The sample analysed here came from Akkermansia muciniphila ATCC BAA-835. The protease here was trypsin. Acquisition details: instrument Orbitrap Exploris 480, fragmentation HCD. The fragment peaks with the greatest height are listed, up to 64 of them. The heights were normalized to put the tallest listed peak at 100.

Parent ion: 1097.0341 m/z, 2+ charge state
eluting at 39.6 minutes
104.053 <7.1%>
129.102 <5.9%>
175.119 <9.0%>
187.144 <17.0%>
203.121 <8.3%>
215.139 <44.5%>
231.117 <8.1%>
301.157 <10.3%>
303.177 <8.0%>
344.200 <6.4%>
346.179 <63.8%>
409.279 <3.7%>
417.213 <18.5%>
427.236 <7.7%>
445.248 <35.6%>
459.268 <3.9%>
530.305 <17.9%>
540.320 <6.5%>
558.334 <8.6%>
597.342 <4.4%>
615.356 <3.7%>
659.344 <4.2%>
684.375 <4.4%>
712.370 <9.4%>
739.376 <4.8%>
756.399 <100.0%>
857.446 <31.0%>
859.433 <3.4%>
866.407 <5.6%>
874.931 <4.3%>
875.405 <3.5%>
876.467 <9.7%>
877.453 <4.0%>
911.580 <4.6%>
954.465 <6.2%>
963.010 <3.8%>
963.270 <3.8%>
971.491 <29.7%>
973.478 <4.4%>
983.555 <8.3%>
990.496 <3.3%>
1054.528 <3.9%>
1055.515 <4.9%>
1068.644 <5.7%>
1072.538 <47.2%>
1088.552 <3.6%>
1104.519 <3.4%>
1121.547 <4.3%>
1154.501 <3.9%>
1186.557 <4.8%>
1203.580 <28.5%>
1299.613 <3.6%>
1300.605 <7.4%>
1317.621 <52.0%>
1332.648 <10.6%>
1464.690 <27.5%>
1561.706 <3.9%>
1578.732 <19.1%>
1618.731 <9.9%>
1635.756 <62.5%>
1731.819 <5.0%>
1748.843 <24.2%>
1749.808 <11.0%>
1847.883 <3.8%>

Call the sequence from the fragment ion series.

Charge 2+ and m/z 1097.0341 put the neutral mass of the precursor at 2192.054 Da.

For the y series, read from the C-terminus and start from water plus a proton (19.018):
y1 175.119: +156.101 = R
y2 303.177: +128.058 = Q
y4 530.305: +227.128 = a gap, perhaps A + R, or L/I + N, or Q + V
y5 659.344: +129.039 = E
y6 756.399: +97.055 = P
y7 857.446: +101.047 = T
y8 971.491: +114.045 = N
y9 1072.538: +101.047 = T
y10 1203.580: +131.042 = M
y11 1317.621: +114.041 = N
y12 1464.690: +147.069 = F
y13 1578.732: +114.042 = N
y14 1635.756: +57.024 = G
y15 1748.843: +113.087 = L/I
From the final y ion to the full peptide (MH+): 444.22 = a gap that this step does not resolve

b series, reading in from the N-terminus, initial value a proton (1.007):
b2 215.139: +214.132 = a gap, perhaps L/I + T
b3 346.179: +131.040 = M
b4 445.248: +99.069 = V
b5 558.334: +113.086 = L/I
b6 615.356: +57.022 = G
b8 876.467: +261.111 = a gap, perhaps F + N
b10 1121.547: +245.080 = a gap, perhaps M + N

Result: (214.132 Da)MVLGNFNMTNTPE(227.128 Da)QR, incomplete where a mass is shown. L is written for L/I.

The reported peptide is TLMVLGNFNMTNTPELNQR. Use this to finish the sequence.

214.132 Da is TL, whose residues add up to 214.132.
227.128 Da is LN, whose residues add up to 227.127.
Whole peptide: calculated 2192.072 Da, measured 2192.054.

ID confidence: 0.90
Peak labels: 104.053 -> imm. M; 175.119 -> y1; 187.144 -> a2; 203.121 -> MV-CO internal; 215.139 -> b2; 231.117 -> MV internal; 303.177 -> y2; 344.200 -> LMV internal; 346.179 -> b3; 427.236 -> b4-H2O; 445.248 -> b4; 530.305 -> y4; 540.320 -> b5-H2O; 558.334 -> b5; 597.342 -> b6-H2O; 615.356 -> b6; 659.344 -> y5; 712.370 -> b7-NH3; 739.376 -> y6-NH3; 756.399 -> y6; 857.446 -> y7; 859.433 -> b8-NH3; 866.407 -> y15-NH3²⁺; 876.467 -> b8; 954.465 -> y8-NH3; 971.491 -> y8; 973.478 -> b9-NH3; 1054.528 -> y9-H2O; 1055.515 -> y9-NH3; 1072.538 -> y9; 1104.519 -> b10-NH3; 1121.547 -> b10; 1186.557 -> y10-NH3; 1203.580 -> y10; 1299.613 -> y11-H2O; 1300.605 -> y11-NH3; 1317.621 -> y11; 1464.690 -> y12; 1561.706 -> y13-NH3; 1578.732 -> y13; 1618.731 -> y14-NH3; 1635.756 -> y14; 1731.819 -> y15-NH3; 1748.843 -> y15